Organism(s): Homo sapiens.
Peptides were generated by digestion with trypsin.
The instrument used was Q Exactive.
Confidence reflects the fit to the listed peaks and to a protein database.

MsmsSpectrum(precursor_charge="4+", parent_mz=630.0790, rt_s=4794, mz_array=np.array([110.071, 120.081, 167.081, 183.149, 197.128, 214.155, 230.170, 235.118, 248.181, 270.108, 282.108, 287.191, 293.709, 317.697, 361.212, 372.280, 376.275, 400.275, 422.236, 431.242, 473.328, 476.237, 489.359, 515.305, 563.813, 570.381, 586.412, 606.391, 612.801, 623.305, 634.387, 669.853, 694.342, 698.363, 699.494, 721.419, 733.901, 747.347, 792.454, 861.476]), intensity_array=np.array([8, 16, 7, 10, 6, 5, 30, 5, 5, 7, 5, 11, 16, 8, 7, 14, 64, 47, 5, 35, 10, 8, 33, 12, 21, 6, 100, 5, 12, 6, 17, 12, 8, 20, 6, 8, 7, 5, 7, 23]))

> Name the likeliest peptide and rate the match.
[TMT6plex]-GIPHSAS[Phospho]PVS[Phospho]PDGVQIPLK[TMT6plex] (0.99)

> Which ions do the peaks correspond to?
y3 at 586.41, y1 at 376.28, b2 at 400.28, b7-H3PO4++ at 431.24, y2 at 489.36, whole tag at 230.17, b7-H3PO4 at 861.48, b4 at 634.39, y3++ at 293.71, a2 at 372.28, b10-H3PO4++ at 612.80, b1 at 287.19, immonium H at 110.07, b5 at 721.42, b4++ at 317.70, b6 at 792.45, b5++ at 361.21, internal PDG at 270.11, y4 at 699.49, internal PV at 197.13, b13-H3PO4++ at 747.35, a4 at 606.39, internal PH at 235.12